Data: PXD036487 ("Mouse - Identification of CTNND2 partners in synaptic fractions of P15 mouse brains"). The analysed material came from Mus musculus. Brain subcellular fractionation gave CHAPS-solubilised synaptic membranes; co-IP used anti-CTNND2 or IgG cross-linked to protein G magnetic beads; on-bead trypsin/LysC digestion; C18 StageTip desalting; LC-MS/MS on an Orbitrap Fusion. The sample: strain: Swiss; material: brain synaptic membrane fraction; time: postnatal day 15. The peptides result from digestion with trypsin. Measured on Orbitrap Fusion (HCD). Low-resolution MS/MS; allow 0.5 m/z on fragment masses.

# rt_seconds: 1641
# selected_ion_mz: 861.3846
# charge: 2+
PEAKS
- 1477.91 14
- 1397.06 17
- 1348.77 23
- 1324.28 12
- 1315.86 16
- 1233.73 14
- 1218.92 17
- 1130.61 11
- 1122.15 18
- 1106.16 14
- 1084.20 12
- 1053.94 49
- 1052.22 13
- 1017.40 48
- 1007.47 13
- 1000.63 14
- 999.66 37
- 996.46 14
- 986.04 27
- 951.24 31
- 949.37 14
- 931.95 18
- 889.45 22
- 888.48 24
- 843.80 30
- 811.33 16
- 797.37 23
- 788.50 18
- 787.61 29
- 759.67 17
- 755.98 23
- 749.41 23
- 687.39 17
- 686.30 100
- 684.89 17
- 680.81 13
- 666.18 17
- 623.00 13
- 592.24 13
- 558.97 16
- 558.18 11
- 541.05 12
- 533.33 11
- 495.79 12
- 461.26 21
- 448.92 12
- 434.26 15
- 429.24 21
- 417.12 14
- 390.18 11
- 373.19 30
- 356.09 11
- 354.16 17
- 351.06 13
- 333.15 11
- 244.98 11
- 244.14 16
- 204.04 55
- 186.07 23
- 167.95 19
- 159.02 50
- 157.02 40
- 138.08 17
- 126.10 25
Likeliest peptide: SASQDCIETTPGAQEGK
Confidence in the match: 0.99
PTMs: none | Mass error: -1.6 ppm | Bond coverage: 11 of 16 | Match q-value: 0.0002 | From protein: Amyloid-beta A4 precursor protein-binding family A member 2 (Apba2, P98084) | Location: 479-495 | Observed mass: 1720.755 Da | Order not shown by the fragments: S1-A2, S3-Q4, P11-A13, G16-K17
Labelled peaks:
204.04 y2+
333.15 y3+
461.26 y4+
686.30 y7+
787.61 y8+
888.48 y9+
1017.40 y10+
1130.61 y11+
1233.73 y12+
1348.77 y13+
159.02 b2+
592.24 b6+
186.07 y2-H2O+
356.09 b4-H2O+
788.50 y8+ isotope